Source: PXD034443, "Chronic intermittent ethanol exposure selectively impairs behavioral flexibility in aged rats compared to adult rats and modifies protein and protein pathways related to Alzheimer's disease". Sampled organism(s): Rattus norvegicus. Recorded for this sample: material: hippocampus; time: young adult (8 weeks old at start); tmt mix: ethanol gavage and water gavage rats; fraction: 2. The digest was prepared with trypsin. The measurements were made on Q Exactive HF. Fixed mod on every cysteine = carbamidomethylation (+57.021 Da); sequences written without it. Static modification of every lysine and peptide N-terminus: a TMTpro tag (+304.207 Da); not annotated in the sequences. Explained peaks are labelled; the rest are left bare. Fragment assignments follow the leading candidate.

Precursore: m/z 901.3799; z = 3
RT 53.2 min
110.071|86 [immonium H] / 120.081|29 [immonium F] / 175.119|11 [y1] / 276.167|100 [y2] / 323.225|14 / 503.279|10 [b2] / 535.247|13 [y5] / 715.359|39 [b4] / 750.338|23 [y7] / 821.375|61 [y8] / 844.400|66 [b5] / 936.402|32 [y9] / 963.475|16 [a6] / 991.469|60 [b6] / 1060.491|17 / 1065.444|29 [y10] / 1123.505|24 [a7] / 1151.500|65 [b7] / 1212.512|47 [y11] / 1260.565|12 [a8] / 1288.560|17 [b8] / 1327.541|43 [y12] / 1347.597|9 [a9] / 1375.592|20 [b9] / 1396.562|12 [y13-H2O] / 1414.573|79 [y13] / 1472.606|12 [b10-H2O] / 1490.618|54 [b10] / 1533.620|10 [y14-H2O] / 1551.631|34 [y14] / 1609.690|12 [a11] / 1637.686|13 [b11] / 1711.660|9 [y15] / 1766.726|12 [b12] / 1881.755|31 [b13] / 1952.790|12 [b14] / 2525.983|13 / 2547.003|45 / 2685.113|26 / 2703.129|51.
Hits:
#1 Q[Ammonia-loss]SPDEFCHSDFEDASQGSDTR (moderate, 70%)
#2 another sequence or form (very low, 30%)
Measured neutral mass: 2701.118 Da